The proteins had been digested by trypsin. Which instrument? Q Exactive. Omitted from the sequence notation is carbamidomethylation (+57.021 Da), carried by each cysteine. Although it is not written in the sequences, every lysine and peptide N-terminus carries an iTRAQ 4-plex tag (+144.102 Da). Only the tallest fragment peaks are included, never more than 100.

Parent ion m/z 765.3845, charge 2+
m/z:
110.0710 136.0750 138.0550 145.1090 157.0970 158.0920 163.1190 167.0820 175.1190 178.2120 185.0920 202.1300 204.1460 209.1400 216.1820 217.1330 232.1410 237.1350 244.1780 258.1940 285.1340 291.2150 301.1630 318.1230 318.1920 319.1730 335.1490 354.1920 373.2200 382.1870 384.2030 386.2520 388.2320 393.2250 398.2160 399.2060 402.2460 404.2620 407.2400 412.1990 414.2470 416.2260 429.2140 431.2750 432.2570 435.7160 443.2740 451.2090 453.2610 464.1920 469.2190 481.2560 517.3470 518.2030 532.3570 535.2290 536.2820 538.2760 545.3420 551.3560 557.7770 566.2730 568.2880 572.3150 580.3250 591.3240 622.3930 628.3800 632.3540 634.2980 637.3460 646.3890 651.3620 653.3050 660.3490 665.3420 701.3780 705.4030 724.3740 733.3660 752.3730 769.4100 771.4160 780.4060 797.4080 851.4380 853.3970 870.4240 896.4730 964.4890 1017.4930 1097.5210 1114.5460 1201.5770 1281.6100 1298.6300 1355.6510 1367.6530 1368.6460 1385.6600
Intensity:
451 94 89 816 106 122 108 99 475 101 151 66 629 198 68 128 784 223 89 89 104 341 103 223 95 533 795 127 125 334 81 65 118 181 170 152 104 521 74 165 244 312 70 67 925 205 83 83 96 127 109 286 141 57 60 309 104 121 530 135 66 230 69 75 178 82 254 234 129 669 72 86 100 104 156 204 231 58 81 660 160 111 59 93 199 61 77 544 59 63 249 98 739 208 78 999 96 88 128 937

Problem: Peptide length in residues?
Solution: It contains 12 residues.

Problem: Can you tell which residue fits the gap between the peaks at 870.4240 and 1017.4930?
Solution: Observed 147.0690, residue mass 147.0684, matched to phenylalanine (F).

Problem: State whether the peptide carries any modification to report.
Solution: Modifications to report: none.

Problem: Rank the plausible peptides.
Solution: SPSPFHVVAECR (almost certain)

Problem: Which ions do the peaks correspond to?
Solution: 110.07 = H immonium, 145.11 = cleaved tag, 157.10 = PS-CO internal, 158.09 = y1-NH3, 167.08 = PS-H2O internal, 175.12 = y1, 185.09 = PS internal, 204.15 = a1, 209.14 = HV-CO internal, 232.14 = b1, 237.14 = HV internal, 285.13 = FH internal, 318.12 = y2-NH3, 335.15 = y2, 382.19 = PFH internal, 384.20 = FHV internal, 388.23 = a3, 398.22 = b3-H2O, 399.21 = b6++, 407.24 = HVVA internal, 416.23 = b3, 429.21 = PSPF internal, 435.72 = y7++, 464.19 = y3, 469.22 = SPFH internal, 481.26 = PFHV internal, 518.20 = y4-NH3, 535.23 = y4, 557.78 = y9++, 566.27 = PSPFH internal, 580.33 = PFHVV internal, 632.35 = a5, 634.30 = y5, 651.36 = PFHVVA internal, 660.35 = b5, 665.34 = PSPFHV internal, 733.37 = y6, 769.41 = a6, 797.41 = b6, 853.40 = y7-NH3, 870.42 = y7, 896.47 = b7, 1017.49 = y8, 1097.52 = y9-NH3, 1114.55 = y9, 1201.58 = y10, 1281.61 = y11-NH3, 1298.63 = y11, 1355.65 = b11

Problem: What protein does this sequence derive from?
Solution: Aspartyl aminopeptidase (Dnpep, Q9Z2W0), residues 26 to 37; the same sequence is also encoded elsewhere (other genes: 1).

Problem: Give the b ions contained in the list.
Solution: b1, b3, b5, b6, b7 and b11.